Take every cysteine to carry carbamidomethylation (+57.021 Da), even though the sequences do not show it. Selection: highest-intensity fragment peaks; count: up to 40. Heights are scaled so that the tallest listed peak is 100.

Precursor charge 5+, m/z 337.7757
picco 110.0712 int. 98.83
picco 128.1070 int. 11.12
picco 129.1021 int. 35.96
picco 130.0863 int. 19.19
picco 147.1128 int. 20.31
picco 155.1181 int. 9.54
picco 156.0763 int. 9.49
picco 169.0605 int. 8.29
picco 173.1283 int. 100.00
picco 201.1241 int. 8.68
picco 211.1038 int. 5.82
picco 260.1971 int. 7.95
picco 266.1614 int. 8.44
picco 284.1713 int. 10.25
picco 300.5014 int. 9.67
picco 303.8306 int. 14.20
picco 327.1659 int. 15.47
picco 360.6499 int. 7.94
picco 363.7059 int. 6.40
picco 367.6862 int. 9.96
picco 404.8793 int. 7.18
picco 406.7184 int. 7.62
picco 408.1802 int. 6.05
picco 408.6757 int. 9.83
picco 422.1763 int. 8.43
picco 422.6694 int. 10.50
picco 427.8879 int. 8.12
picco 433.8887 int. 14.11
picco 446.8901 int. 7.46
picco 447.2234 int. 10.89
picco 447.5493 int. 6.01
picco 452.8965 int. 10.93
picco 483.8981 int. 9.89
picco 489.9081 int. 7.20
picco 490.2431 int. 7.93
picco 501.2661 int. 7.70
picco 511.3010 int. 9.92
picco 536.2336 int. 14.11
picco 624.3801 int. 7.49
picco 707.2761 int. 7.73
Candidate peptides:
#1 TVQGSGHQEHINIHK, 99%
Molecular formula: C71H113N25O23
Mass error: -1.2 ppm
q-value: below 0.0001
Neutral mass: 1683.842 Da
Order taken from the database: T1-V2, G6-H10, N12-I13
Assignments: 110.0712 = H immonium; 129.1021 = y1-H2O+; 130.0863 = y1-NH3+; 147.1128 = y1+; 173.1283 = a2+; 201.1241 = b2+; 266.1614 = y2-H2O+; 284.1713 = y2+; 404.8793 = y10+++; 433.8887 = y11+++; 452.8965 = y12+++; 501.2661 = y8-NH3++; 511.3010 = y4+; 624.3801 = y5+

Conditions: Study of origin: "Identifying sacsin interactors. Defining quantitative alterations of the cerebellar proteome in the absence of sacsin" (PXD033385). The study covers Homo sapiens and Mus musculus. The digesting enzyme was trypsin. The fragmentation method was HCD.